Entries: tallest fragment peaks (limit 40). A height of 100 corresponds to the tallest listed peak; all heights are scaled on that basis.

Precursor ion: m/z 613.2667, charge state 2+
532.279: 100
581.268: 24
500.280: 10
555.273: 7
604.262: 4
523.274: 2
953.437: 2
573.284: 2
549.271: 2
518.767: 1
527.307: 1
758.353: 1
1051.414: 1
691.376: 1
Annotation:
1051.414	b6
691.376	b4-H3PO4
953.437	b6-H3PO4
581.268	precursor-CH4SO^2+
604.262	precursor-H2O^2+
Proposed peptide: (+304.21)-M(+15.99)GLS(+79.97)M(+15.99)DR
Conf.: 0.90
Calculated mass: 1224.5205 Da; Explained intensity: 20%; Precursor neutral mass: 1224.519 Da; Order not fixed by the main ion series: M1-D6

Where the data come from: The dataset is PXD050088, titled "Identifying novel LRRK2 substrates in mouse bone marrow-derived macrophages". Source species: Mus musculus. Cells lysed in urea buffer, reduced, alkylated, digested with LysC and trypsin, TMTpro 16-plex labelled and pooled. Phosphopeptides enriched by sequential metal oxide affinity chromatography (SMOAC), basic reversed-phase fractionated, analysed on an Orbitrap Eclipse with HCD MS2 or SPS MS3. Sample details: material: bone marrow-derived macrophages. Digest: trypsin. Instrument and fragmentation method: Orbitrap Eclipse, CID.